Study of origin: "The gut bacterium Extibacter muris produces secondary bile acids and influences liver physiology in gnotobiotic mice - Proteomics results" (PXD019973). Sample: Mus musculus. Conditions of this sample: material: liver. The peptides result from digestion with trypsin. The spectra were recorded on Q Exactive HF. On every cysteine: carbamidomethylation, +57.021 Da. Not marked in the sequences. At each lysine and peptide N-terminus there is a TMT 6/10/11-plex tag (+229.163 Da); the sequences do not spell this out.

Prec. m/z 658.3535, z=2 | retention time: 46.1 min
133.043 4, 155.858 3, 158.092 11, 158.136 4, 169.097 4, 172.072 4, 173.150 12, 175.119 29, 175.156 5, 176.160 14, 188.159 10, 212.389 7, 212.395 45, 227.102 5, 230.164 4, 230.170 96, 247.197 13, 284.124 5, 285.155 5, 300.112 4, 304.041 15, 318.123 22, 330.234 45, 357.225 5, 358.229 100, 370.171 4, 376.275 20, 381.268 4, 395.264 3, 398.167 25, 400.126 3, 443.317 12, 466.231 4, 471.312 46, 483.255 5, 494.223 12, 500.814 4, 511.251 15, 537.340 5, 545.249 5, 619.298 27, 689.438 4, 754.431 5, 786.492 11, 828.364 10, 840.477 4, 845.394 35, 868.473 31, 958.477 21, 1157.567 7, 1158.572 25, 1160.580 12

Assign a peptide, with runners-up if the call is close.
QLPEGNICR
Probability: 99%

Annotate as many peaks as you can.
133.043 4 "imm(C(cam))", 155.858 3 "?", 158.092 11 "y1-17", 158.136 4 "?", 169.097 4 "?", 172.072 4 "internal-GN", 173.150 12 "?", 175.119 29 "y1", 175.156 5 "?", 176.160 14 "?", 188.159 10 "?", 212.389 7 "?", 212.395 45 "?", 227.102 5 "internal-PE", 230.164 4 "?", 230.170 96 "whole tag", 247.197 13 "?", 284.124 5 "internal-PEG", 285.155 5 "internal-GNI", 300.112 4 "?", 304.041 15 "?", 318.123 22 "y2-17", 330.234 45 "a1", 357.225 5 "?", 358.229 100 "b1", 370.171 4 "?", 376.275 20 "?", 381.268 4 "?", 395.264 3 "?", 398.167 25 "internal-PEGN", 400.126 3 "?", 443.317 12 "a2", 466.231 4 "?", 471.312 46 "b2", 483.255 5 "?", 494.223 12 "?", 500.814 4 "?", 511.251 15 "internal-PEGNI", 537.340 5 "?", 545.249 5 "y4-17", 619.298 27 "y5", 689.438 4 "?", 754.431 5 "b5", 786.492 11 "?", 828.364 10 "y7-17", 840.477 4 "a6", 845.394 35 "y7", 868.473 31 "b6", 958.477 21 "y8", 1157.567 7 "?", 1158.572 25 "?", 1160.580 12 "?"

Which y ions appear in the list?
y1, y5, y7 and y8.